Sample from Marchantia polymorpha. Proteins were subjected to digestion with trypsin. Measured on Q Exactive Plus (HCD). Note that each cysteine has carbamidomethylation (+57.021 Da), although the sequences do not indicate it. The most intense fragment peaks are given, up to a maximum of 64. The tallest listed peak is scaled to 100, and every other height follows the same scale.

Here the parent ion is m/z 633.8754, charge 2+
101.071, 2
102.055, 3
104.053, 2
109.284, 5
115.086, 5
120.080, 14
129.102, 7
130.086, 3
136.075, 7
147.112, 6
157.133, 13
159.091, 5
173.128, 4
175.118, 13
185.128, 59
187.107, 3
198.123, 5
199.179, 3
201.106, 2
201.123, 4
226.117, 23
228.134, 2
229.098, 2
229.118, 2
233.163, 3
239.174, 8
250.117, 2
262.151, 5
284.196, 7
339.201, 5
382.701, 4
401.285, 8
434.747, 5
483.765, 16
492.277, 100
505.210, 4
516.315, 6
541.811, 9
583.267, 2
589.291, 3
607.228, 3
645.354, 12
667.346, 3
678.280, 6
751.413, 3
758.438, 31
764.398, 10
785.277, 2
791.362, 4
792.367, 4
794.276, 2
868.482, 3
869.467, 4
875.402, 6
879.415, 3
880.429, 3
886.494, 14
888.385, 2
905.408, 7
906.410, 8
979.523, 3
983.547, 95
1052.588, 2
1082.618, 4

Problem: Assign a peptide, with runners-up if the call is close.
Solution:
* LAVPQLEDIIR - very high

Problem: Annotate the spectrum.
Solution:
m/z 101.071: imm. Q
m/z 102.055: imm. E
m/z 157.133: a(2)
m/z 175.118: y(1)
m/z 185.128: b(2)
m/z 198.123: PQ-CO internal
m/z 201.123: DI-CO internal
m/z 226.117: PQ internal
m/z 229.118: DI internal
m/z 284.196: b(3)
m/z 339.201: PQL internal
m/z 401.285: y(3)
m/z 434.747: y(7)-H2O++
m/z 483.765: y(8)-NH3++
m/z 492.277: y(8)++
m/z 516.315: y(4)
m/z 541.811: y(9)++
m/z 583.267: PQLED internal
m/z 645.354: y(5)
m/z 758.438: y(6)
m/z 868.482: y(7)-H2O
m/z 869.467: y(7)-NH3
m/z 886.494: y(7)
m/z 983.547: y(8)
m/z 1082.618: y(9)

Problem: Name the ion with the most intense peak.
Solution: Peak m/z 492.277 -> y(8)++: the last 8 residues (PQLEDIIR), charge 2+.

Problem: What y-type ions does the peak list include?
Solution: y1, y3, y4, y5, y6, y7, y8 and y9.

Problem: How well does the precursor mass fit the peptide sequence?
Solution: The calculated value is m/z 633.8744, and the resulting error is +1.5 ppm.

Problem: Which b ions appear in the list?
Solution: b2 and b3.